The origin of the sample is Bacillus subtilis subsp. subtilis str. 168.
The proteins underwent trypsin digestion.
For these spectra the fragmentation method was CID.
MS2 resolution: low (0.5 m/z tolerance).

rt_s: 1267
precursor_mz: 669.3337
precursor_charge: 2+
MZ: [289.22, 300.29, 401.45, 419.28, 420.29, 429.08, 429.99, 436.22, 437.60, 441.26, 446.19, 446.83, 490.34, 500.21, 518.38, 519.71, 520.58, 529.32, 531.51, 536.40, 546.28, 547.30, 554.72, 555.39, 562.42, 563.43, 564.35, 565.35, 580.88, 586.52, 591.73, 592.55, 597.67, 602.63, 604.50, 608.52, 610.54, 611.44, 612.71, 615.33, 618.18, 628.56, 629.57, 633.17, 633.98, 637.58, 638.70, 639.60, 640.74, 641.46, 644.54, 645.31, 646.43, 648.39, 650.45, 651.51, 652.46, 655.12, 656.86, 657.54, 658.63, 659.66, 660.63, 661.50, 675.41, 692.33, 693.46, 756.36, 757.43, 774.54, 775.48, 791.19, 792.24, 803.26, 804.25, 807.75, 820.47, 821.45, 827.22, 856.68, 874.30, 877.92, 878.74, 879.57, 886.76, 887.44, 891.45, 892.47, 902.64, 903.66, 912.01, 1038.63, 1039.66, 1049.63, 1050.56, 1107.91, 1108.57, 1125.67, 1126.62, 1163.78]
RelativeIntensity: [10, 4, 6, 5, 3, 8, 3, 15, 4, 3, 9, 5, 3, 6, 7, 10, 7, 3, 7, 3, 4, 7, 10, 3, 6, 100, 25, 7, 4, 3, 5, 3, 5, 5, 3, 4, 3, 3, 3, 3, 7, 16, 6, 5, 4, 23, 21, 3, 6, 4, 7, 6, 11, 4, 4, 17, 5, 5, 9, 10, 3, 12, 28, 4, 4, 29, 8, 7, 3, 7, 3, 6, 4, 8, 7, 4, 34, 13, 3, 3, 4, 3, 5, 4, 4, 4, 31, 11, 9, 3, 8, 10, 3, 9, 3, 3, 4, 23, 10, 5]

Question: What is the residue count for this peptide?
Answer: 12 residues long.

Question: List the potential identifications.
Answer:
1. LVSFAQQQM[Oxidation]GGR (firm, 99%)

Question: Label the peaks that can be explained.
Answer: y3 (289.22), y4 (436.22), y5 (564.35), y6 (692.33), y7 (820.47), y8 (891.45), y9 (1038.63), y10 (1125.67), y10++ (563.43), b3 (300.29), b5 (518.38), b6 (646.43), b7 (774.54), b8 (902.64), b9 (1049.63), y5-H2O (546.28), y5-NH3 (547.30), y6-NH3 (675.41), y10-NH3 (1108.57), a5 (490.34), precursor-H2O++ (660.63), y5 isotope (565.35), y6 isotope (693.46), b7 isotope (775.48), y7 isotope (821.45), y8 isotope (892.47), b8 isotope (903.66), y9 isotope (1039.66), b9 isotope (1050.56), y10 isotope (1126.62)

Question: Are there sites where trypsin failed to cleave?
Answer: Zero missed sites.